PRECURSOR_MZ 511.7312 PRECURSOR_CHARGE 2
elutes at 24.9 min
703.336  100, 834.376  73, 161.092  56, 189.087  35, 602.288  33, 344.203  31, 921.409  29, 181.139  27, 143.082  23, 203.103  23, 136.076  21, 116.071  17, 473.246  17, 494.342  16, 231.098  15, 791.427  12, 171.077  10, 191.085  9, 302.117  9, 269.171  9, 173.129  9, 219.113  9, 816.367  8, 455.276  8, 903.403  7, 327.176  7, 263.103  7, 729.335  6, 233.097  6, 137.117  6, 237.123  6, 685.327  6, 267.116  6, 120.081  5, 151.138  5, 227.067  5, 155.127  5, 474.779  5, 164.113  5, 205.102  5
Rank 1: TSMTEEYR(+6)
Certainty: very strong
Competing matches: n/a
Modifications: a heavy SILAC label on R8; Theoretical neutral mass: 1021.4482 Da; Error: -0.3 ppm; Intensity explained: 76%; Cleavages seen: 7 of 7; Protein: Far upstream element-binding protein 2 (KHSRP, Q92945); Position in protein: 143-150; Organism: Homo sapiens; Precursor neutral mass: 1021.448 Da; Residues the ladder does not order: none
Annotation: 136.076: Y immonium, 161.092: a2+, 164.113: y1-NH3+, 171.077: b2-H2O+, 181.139: y1+, 189.087: b2+, 203.103: internal TE-CO, 205.102: internal MT-CO, 231.098: internal TE, 233.097: internal MT, 302.117: b3-H2O+, 327.176: y2-NH3+, 344.203: y2+, 473.246: y3+, 602.288: y4+, 685.327: y5-H2O+, 703.336: y5+, 816.367: y6-H2O+, 834.376: y6+, 903.403: y7-H2O+, 921.409: y7+

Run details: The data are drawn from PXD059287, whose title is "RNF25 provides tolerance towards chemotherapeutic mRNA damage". The sample derives from Homo sapiens. Sample conditions: strain: HAP1; material: cells; dose: 5 µM; time: 4 hours; extract: diGly (ubiquitin remnant) peptide enrichment. The protein sample was treated with trypsin for digestion. Which instrument and fragmentation? Q Exactive Plus and HCD.